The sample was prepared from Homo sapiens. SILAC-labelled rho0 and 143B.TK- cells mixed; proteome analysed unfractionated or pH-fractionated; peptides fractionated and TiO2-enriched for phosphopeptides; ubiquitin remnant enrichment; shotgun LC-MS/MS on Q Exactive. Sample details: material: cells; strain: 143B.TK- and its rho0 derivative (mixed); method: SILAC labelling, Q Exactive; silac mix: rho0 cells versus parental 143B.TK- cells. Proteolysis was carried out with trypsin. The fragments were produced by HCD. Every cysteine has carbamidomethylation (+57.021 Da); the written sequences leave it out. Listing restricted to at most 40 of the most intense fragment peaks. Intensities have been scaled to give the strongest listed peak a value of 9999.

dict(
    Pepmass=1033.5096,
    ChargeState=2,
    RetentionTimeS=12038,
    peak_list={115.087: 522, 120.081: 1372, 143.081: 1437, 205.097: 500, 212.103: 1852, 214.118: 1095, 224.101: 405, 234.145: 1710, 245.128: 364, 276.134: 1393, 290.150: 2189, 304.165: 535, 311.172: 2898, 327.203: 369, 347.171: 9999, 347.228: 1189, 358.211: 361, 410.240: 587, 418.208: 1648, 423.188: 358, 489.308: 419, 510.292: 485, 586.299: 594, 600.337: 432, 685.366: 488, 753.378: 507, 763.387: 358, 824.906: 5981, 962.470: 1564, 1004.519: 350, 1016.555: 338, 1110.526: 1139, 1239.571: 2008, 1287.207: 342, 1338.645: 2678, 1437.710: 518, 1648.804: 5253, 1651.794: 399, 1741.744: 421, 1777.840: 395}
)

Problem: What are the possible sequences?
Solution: (carb)-VFGAPNVVEDEIDQYLSK
Est. probability: 99%

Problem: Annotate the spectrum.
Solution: y2+ (234.145), y3+ (347.228), y4+ (510.292), y6+ (753.378), y9+ (1110.526), y10+ (1239.571), y11+ (1338.645), y12+ (1437.710), y14+ (1648.804), y14++ (824.906), y17++ (962.470), b1+ (143.081), b2+ (290.150), b3+ (347.171), b4+ (418.208), a1+ (115.087), int FG (205.097), int PN (212.103), int NV (214.118), int FGA (276.134), int PNV (311.172), int PNVV (410.240), Imm-F (120.081)

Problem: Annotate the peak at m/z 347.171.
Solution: You are looking at b3+ at m/z 347.171, which corresponds to the first 3 residues (VFG), charge 1+.